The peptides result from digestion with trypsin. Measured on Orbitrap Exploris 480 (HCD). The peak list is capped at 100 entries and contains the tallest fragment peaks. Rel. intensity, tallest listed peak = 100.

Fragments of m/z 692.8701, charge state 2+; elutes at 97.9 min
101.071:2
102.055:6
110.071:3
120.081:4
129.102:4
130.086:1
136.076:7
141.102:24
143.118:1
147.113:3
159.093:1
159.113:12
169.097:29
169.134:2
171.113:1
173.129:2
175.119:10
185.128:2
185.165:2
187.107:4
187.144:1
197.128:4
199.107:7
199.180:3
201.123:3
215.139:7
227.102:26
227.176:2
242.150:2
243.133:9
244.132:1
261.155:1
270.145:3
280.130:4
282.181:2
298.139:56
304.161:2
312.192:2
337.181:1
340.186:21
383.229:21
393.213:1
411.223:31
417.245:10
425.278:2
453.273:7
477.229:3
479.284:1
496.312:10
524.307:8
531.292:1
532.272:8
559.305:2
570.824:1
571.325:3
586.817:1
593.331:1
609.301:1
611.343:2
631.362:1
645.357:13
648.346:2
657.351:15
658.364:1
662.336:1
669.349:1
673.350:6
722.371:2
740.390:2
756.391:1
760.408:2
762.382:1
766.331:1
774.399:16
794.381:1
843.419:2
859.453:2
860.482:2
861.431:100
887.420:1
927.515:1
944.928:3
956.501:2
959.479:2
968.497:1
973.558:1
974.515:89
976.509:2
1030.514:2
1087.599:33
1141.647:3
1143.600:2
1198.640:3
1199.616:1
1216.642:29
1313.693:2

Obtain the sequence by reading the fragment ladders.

A neutral mass of 1383.726 Da follows from the precursor at m/z 692.8701 with charge 2+.

y series, C-terminal residue first, counted from water plus a proton (19.018):
y1 175.119: +156.101 = R
y2 304.161: +129.042 = E
y3 417.245: +113.084 = L/I
y4 532.272: +115.027 = D
y5 645.357: +113.085 = L/I
y6 774.399: +129.042 = E
y7 861.431: +87.032 = S
y8 974.515: +113.084 = L/I
y9 1087.599: +113.084 = L/I
y10 1216.642: +129.043 = E
y11 1313.693: +97.051 = P
Delta mass, final y ion to intact peptide (MH+): 71.04 = A

The b ladder begins at 1.007 (a proton) and is read from the N-terminus:
b2 169.097: +168.090 = tentatively A + P, order unknown
b3 298.139: +129.042 = E
b4 411.223: +113.084 = L/I
b5 524.307: +113.084 = L/I
b6 611.343: +87.036 = S
b 968.497: +357.154 = a gap (residues unknown)
Going from the last b ion to the whole peptide (MH+ minus water): 398.23 = a gap (residues unknown)

The match is APEIISEIDLER (calculated mass 1383.725 Da). Note that the steps do not separate L from I.

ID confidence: very high, 99%
Fragment annotation: 861.431 = y7 | 974.515 = y8 | 298.139 = b3 | 1087.599 = y9 | 411.223 = b4 | 1216.642 = y10 | 169.097 = b2 | 227.102 = internal-PE | 141.102 = a2 | 340.186 = internal-PEI | 383.229 = a4 | 774.399 = y6 | 657.351 = y11++ | 645.357 = y5 | 496.312 = a5 | 175.119 = y1 | 417.245 = y3 | 243.133 = internal-EI | 532.272 = y4 | 524.307 = b5 | 215.139 = internal-EI-CO | 453.273 = internal-PEII | 199.107 = internal-PE-CO | 102.055 = immonium E | 280.130 = b3-H2O | 199.180 = internal-II-CO | 1198.640 = y10-H2O | 201.123 = internal-IS | 270.145 = a3 | 843.419 = y7-H2O | 173.129 = internal-IS-CO | 956.501 = y8-H2O | 1313.693 = y11 | 648.346 = y11-H2O++ | 304.161 = y2 | 722.371 = b7-H2O | 611.343 = b6 | 227.176 = internal-II | 593.331 = b6-H2O | 393.213 = b4-H2O | 968.497 = b9 | 1199.616 = y10-NH3 | 756.391 = y6-H2O | 669.349 = internal-PEIISE